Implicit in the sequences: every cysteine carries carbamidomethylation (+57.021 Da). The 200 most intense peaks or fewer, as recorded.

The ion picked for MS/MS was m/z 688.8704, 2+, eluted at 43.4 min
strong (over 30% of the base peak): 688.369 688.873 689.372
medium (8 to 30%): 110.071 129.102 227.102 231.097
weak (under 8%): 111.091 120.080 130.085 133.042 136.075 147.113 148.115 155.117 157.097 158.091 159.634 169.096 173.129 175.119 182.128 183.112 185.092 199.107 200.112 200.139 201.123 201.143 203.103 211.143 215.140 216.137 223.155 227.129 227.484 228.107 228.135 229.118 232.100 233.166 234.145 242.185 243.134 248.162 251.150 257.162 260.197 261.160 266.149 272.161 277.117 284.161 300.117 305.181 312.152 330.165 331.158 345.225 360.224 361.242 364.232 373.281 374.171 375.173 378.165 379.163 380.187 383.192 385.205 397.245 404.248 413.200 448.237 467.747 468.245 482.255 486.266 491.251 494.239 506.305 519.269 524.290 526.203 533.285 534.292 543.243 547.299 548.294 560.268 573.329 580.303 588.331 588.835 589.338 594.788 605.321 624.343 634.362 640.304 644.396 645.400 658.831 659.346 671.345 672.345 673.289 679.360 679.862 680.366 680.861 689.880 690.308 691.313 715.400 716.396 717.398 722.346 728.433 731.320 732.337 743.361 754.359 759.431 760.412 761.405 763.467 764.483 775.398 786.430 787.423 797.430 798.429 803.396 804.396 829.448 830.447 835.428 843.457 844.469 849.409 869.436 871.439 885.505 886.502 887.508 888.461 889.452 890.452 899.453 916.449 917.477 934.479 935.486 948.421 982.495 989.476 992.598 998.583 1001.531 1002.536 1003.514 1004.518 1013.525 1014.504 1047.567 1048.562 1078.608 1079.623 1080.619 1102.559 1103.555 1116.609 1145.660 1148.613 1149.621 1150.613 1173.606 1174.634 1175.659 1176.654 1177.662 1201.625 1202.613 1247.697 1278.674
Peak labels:
175.12: y1 +R
506.31: y4 +AFL
634.36: y5 +Q
797.43: y6 +Y
934.48: y7 +H
467.75: y7++
1047.57: y8 +L
524.29: y8++
201.12: b2 +SL
330.17: b3 +E
580.30: b5 +LH
743.36: b6 +Y
871.44: b7 +Q
1202.61: b10 +AFL
158.09: y1-NH3
917.48: y7-NH3
183.11: b2-H2O
312.15: b3-H2O
173.13: a2
679.86: parent-H2O++
110.07: Imm-H
120.08: Imm-F
136.08: Imm-Y
468.25: y7++ M+1
680.37: parent-H2O++ M+1
680.86: parent-H2O++ M+2
798.43: y6 M+1
935.49: y7 M+1
1048.56: y8 M+1
Hits: {"SLELHYQAFLR": 0.99}
Molecular formula: C64H97N17O17
Monoisotopic mass: 1375.7248 Da
Precursor mass error: +1.0 ppm
Intensity explained: 12%
Backbone bonds with an ion: 7 of 10
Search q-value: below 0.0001
Taxon: Bos taurus
Neutral mass: 1375.726 Da
Likely interfering peptide: PEFLEDPSVLTK/2 at m/z 687.86, with y1 147.11, b2 227.10, y3 361.24, b3 374.17, y6 644.40, b6 731.32, y8 888.46, y10 1148.61

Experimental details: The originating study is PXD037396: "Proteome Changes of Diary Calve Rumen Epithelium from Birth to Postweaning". The specimen is from Bos taurus. Recorded for this sample: strain: Holstein; material: rumen epithelium. For digestion, trypsin was used. Instrument used: Q Exactive HF. Fragmentation used: HCD.